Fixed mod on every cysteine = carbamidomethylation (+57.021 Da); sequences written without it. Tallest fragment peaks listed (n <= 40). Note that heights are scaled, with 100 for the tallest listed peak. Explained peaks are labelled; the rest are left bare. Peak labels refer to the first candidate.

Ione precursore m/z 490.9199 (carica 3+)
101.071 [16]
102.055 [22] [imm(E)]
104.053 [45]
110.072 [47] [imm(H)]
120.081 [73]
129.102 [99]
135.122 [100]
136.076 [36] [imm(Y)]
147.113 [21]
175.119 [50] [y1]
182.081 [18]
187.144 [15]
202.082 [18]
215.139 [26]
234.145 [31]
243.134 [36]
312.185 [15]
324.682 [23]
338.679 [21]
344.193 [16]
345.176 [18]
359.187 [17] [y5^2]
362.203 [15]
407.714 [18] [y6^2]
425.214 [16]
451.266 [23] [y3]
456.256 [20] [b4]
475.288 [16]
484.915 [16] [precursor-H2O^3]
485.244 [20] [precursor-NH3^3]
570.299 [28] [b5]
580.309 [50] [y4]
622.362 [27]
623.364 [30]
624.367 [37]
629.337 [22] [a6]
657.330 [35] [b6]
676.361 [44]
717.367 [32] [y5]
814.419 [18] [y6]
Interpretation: RDIANSPHELYR [high, 99%]
Mods: none
Chemical formula: C63H99N21O20
Matched intensity: 37%
Bond coverage: 7 of 11
From protein: Collagen alpha-2(VI) chain (Col6a2, Q02788)
Precursor neutral mass: 1469.738 Da

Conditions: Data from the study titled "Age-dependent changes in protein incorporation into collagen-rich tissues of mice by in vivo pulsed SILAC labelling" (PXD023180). Species of origin: Mus musculus. Recorded for this sample: treatment: pulsed SILAC heavy lysine diet. Peptides were generated by digestion with trypsin. Precursors were fragmented using HCD.